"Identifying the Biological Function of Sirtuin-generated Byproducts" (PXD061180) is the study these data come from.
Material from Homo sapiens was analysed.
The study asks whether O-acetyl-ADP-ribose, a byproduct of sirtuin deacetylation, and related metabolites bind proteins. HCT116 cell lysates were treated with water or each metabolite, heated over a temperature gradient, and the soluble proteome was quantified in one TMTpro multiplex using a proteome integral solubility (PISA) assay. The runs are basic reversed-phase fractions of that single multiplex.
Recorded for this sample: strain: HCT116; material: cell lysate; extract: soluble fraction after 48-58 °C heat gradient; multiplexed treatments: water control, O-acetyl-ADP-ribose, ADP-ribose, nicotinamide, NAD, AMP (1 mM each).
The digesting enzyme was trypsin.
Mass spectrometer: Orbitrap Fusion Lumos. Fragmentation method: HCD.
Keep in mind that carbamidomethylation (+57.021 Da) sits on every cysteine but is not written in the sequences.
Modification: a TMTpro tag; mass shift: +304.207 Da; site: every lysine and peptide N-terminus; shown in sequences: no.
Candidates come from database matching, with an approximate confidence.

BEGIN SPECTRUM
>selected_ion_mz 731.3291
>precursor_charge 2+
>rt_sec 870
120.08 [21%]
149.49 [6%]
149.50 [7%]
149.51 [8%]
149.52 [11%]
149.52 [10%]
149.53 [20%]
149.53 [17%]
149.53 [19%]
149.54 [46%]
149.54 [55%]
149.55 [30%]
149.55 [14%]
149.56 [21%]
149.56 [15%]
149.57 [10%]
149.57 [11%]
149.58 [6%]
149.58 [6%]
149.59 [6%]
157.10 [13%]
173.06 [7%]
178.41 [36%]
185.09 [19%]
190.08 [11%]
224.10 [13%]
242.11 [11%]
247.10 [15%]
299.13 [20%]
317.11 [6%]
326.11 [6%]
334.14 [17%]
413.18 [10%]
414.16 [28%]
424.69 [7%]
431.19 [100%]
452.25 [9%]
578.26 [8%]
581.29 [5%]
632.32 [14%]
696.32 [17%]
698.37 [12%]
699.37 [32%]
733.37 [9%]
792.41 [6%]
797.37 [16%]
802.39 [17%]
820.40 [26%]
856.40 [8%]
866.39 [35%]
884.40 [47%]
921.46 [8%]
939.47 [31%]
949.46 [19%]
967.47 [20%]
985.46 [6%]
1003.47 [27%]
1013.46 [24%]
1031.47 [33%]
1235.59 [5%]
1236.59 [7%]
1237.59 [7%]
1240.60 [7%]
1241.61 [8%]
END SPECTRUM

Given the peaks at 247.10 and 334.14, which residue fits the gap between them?
Subtraction gives 87.04, which matches the residue mass of serine (S) (87.03).

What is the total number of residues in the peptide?
Peptide length = 11 residues.

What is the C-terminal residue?
Asparagine (N).

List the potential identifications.
M(+15.99)EDTSFPSGGN
Match probability: 0.99
Lower-ranked matches: n/a

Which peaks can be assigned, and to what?
120.08 = imm(F) | 173.06 = y2-NH3 | 190.08 = y2 | 224.10 = internal PSG-H2O | 242.11 = internal PSG | 247.10 = y3 | 299.13 = internal PSGG | 317.11 = y4-NH3 | 334.14 = y4 | 413.18 = y5-H2O | 414.16 = y5-NH3 | 431.19 = y5 | 452.25 = b1 | 578.26 = y6 | 581.29 = b2 | 632.32 = b3-CH4SO | 696.32 = b3 | 733.37 = b4-CH4SO | 797.37 = b4 | 820.40 = b5-CH4SO | 856.40 = a5 | 866.39 = b5-H2O | 884.40 = b5 | 967.47 = b6-CH4SO | 1003.47 = a6 | 1013.46 = b6-H2O | 1031.47 = b6

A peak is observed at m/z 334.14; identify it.
The signal at m/z 334.14 is annotated y4: the last 4 residues (SGGN), charge 1+.

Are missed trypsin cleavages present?
None present.

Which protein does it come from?
Protein enabled homolog (ENAH, Q8N8S7), residues 407 to 417.

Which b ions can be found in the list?
b1, b2, b3, b4, b5 and b6.